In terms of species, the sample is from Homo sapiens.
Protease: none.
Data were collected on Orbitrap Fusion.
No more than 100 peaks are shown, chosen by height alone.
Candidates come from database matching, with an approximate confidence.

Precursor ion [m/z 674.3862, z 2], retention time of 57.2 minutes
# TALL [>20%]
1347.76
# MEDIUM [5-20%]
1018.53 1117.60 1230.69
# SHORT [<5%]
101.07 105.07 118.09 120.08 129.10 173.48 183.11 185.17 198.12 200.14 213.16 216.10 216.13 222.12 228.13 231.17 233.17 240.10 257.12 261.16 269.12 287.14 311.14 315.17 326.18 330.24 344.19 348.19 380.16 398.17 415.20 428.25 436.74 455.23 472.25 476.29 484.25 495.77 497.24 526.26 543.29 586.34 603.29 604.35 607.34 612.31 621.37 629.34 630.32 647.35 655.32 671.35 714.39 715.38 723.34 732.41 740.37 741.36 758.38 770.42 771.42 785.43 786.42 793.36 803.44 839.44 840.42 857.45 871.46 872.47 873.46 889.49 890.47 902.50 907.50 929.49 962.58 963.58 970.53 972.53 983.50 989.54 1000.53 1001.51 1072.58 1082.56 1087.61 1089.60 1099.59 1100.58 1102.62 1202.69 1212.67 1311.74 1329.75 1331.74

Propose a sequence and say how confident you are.
FLSKQQASQVLV
Posterior probability: 99%

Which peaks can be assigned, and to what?
mz,ion
101.07,imm Q
118.09,y1
120.08,imm F
198.12,internal-SK-H2O
200.14,internal-QV-CO
213.16,y2-H2O
216.10,internal-SQ
216.13,internal-SK
228.13,internal-QV
231.17,y2
233.17,a2
257.12,internal-QQ
261.16,b2
269.12,internal-QAS-H2O
287.14,internal-QAS
315.17,internal-SQV
326.18,internal-SKQ-H2O
330.24,y3
344.19,internal-SKQ
348.19,b3
415.20,internal-QQAS
428.25,internal-SQVL
436.74,b8-H2O++
472.25,internal-SKQQ
476.29,b4
586.34,b5-H2O
604.35,b5
607.34,b11-NH3++
714.39,b6-H2O
715.38,b6-NH3
732.41,b6
785.43,b7-H2O
786.42,b7-NH3
803.44,b7
872.47,b8-H2O
873.46,b8-NH3
890.47,b8
1000.53,b9-H2O
1001.51,b9-NH3
1018.53,b9
1087.61,y10
1089.60,a10
1099.59,b10-H2O
1100.58,b10-NH3
1117.60,b10
1202.69,a11
1212.67,b11-H2O
1230.69,b11
1347.76,prec

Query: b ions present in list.
b2, b3, b4, b5, b6, b7, b8, b9, b10 and b11.